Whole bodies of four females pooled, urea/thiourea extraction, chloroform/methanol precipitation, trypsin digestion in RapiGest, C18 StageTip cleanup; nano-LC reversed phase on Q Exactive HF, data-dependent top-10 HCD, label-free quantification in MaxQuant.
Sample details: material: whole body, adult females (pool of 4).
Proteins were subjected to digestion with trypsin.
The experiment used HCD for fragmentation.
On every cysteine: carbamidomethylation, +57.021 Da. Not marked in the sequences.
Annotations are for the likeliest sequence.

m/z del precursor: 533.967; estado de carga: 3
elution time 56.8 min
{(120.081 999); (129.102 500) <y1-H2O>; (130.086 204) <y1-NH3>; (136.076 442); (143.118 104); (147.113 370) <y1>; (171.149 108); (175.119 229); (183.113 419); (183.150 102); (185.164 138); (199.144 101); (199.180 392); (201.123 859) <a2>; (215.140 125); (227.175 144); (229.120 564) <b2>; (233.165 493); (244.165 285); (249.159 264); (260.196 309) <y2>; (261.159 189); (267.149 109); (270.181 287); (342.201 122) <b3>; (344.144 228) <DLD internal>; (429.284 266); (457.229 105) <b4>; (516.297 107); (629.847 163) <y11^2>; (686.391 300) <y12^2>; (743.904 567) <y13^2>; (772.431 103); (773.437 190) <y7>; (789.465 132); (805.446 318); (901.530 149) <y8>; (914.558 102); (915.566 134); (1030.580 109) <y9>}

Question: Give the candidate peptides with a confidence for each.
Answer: IDLDLEKGDVLELK
Chance of being right: 0.99

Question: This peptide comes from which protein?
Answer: SAP domain-containing protein (PSYICH_LOCUS8639, A0A9P0GG65), residues 277 to 290.

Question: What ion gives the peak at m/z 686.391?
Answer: The ion observed at m/z 686.391 is y12^2. It represents the last 12 residues (LDLEKGDVLELK), charge 2+.